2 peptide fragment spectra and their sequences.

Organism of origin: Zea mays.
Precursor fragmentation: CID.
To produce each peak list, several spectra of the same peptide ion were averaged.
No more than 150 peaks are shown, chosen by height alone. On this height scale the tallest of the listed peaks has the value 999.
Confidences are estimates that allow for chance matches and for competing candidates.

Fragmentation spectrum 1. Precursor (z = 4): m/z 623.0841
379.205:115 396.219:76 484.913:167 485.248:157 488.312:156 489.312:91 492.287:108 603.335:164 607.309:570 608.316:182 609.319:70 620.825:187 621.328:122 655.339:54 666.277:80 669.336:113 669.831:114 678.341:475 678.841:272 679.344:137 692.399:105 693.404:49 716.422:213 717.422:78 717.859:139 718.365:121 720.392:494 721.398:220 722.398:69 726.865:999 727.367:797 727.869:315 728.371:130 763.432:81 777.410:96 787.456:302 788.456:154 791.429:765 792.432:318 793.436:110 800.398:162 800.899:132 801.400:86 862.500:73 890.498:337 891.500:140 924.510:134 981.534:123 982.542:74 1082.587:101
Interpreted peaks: 488.312 y4 | 603.335 y5 | 716.422 y6 | 787.456 y7 | 924.510 y8 | 981.534 y9 | 1082.587 y10 | 620.825 y12^2+ | 678.341 y13^2+ | 726.865 y14^2+ | 484.913 y14^3+ | 800.398 y15^2+ | 379.205 b4 | 492.287 b5 | 607.309 b6 | 720.392 b7 | 791.429 b8 | 396.219 b8^2+ | 890.498 b9 | 669.336 y13-H2O^2+ | 669.831 y13-NH3^2+ | 717.859 y14-H2O^2+ | 692.399 a7 | 763.432 a8 | 862.500 a9 | 485.248 y14^3+ isotope | 489.312 y4 isotope | 608.316 b6 isotope | 609.319 b6 2nd isotope | 621.328 y12^2+ isotope | 678.841 y13^2+ isotope | 679.344 y13^2+ 2nd isotope | 693.404 a7 isotope | 717.422 y6 isotope | 718.365 y14-H2O^2+ isotope | 721.398 b7 isotope | 722.398 b7 2nd isotope | 727.367 y14^2+ isotope | 727.869 y14^2+ 2nd isotope | 728.371 y14^2+ 3rd isotope | 788.456 y7 isotope | 792.432 b8 isotope | 793.436 b8 2nd isotope | 800.899 y15^2+ isotope | 801.400 y15^2+ 2nd isotope | 891.500 b9 isotope | 982.542 y9 isotope
Possible sequences:
- GHIALDIAVFPN(deam)GTTGHALDILSR (firm, 99%)
Share of listed intensity explained: 98% | Cleavages seen: 16 of 23

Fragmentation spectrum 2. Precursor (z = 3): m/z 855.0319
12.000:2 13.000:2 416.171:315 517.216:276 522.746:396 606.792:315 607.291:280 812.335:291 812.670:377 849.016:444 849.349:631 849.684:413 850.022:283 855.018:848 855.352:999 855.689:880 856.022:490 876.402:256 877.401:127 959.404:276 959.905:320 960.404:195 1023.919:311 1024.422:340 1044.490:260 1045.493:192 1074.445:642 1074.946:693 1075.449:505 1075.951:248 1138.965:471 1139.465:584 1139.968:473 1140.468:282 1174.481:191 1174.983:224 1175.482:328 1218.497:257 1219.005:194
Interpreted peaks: 876.402 y7 | 1044.490 y9 | 522.746 y9^2+ | 606.792 y11^2+ | 959.404 y18^2+ | 1023.919 y19^2+ | 1074.445 y20^2+ | 1138.965 y21^2+ | 1174.481 y22^2+ | 812.335 y23^3+ | 416.171 b5 | 517.216 b6 | 849.016 p-H2O^3+ | 855.018 p^3+ | 607.291 y11^2+ isotope | 812.670 y23^3+ isotope | 849.349 p-H2O^3+ isotope | 849.684 p-H2O^3+ 2nd isotope | 850.022 p-H2O^3+ 3rd isotope | 855.352 p^3+ isotope | 855.689 p^3+ 2nd isotope | 856.022 p^3+ 3rd isotope | 877.401 y7 isotope | 959.905 y18^2+ isotope | 960.404 y18^2+ 2nd isotope | 1024.422 y19^2+ isotope | 1045.493 y9 isotope | 1074.946 y20^2+ isotope | 1075.449 y20^2+ 2nd isotope | 1075.951 y20^2+ 3rd isotope | 1139.465 y21^2+ isotope | 1139.968 y21^2+ 2nd isotope | 1140.468 y21^2+ 3rd isotope | 1174.983 y22^2+ isotope | 1175.482 y22^2+ 2nd isotope
Possible sequences:
- GASAETEDADM(ox)ADAPAPAPMEEDKK (good, 90%)
Share of listed intensity explained: 97% | Cleavages seen: 9 of 24